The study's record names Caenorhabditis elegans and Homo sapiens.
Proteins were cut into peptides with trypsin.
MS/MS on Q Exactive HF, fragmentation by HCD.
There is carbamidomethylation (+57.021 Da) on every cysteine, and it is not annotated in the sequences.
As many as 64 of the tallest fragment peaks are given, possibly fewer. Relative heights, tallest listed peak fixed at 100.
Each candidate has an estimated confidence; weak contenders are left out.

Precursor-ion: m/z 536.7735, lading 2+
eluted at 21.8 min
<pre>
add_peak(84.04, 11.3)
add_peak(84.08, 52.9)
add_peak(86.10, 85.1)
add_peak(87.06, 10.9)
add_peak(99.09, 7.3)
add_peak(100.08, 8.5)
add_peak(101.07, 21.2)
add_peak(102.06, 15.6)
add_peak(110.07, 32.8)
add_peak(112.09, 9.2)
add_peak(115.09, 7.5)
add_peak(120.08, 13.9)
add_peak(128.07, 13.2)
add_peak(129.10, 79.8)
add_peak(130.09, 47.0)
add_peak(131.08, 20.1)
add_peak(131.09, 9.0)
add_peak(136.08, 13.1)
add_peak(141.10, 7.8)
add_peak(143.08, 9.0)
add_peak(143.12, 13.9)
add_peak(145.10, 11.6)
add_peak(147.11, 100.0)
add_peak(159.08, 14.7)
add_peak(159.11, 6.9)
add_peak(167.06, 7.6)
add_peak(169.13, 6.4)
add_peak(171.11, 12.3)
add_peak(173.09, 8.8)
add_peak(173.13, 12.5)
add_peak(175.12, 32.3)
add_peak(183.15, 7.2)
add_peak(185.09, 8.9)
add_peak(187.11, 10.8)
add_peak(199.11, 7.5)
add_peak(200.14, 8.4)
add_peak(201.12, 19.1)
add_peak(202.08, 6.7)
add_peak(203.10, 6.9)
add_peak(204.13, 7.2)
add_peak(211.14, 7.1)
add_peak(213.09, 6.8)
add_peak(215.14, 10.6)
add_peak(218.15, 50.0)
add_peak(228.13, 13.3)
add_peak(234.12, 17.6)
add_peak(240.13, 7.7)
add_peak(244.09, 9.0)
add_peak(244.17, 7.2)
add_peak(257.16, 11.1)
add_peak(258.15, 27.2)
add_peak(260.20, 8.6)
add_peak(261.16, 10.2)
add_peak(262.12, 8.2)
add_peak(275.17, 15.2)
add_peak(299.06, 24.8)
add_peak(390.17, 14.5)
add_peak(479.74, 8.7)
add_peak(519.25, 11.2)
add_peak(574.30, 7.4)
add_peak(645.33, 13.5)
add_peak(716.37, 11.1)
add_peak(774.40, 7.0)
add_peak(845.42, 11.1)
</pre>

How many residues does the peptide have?
Its length is 10 residues.

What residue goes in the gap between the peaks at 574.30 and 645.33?
With a residue mass of 71.04, alanine (A) matches the gap of 71.03.

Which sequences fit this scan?
1. INEAAAQAER - near certain

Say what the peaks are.
175.12 = y(1) +R | 574.30 = y(5) | 645.33 = y(6) +A | 716.37 = y(7) +A | 845.42 = y(8) +E | 228.13 = b(2) +IN | 200.14 = a(2) | 84.04 = immonium E-H2O | 86.10 = immonium L/I | 87.06 = immonium N | 101.07 = immonium Q | 102.06 = immonium E | 112.09 = immonium R-NH3

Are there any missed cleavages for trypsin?
Zero missed sites.

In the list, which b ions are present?
b2.

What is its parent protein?
AAA+ ATPase domain-containing protein (ctf-18, Q21350, Caenorhabditis elegans), residues 111 to 120.